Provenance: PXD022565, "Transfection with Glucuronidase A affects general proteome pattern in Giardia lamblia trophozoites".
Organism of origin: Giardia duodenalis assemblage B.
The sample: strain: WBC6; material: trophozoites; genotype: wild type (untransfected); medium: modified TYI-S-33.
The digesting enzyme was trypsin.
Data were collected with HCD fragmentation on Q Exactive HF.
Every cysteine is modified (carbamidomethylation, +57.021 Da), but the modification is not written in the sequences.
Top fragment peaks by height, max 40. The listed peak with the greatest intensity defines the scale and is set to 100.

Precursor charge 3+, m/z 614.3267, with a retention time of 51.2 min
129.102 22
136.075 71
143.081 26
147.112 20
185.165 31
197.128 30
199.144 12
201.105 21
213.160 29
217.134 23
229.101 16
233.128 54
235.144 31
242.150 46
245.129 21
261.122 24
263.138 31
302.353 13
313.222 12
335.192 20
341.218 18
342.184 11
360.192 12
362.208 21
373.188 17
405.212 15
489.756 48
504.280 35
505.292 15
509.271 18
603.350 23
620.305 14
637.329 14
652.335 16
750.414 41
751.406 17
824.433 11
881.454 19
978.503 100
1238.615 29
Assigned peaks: 147.112: y1; 509.271: y4; 637.329: y5; 750.414: y6; 881.454: y7; 978.503: y8; 489.756: y8^2; 1238.615: y10; 143.081: b2; 242.150: b3; 341.218: b4; 504.280: b5; 603.350: b6; 129.102: y1-H2O; 405.212: y3-NH3; 620.305: y5-NH3; 313.222: a4; 197.128: int. VP; 199.144: int. VV; 201.105: int. PM-CO; 229.101: int. PM; 233.128: int. PY-CO; 235.144: int. VY-CO; 261.122: int. PY; 263.138: int. VY; 342.184: int. PML; 360.192: int. YVP; 362.208: int. VVY; 373.188: int. MLQ; 136.075: imm. Y
Plausible peptides: {"AAVVYVPYPMLQSFQK": 0.99}
Mods: none | Molecular formula: C88H133N19O22S | Calculated monoisotopic mass: 1839.9593 Da | Bond coverage: 11 of 15 | Precursor neutral mass: 1839.958 Da | Residues whose order the peaks leave open: P7-Y8, S13-Q15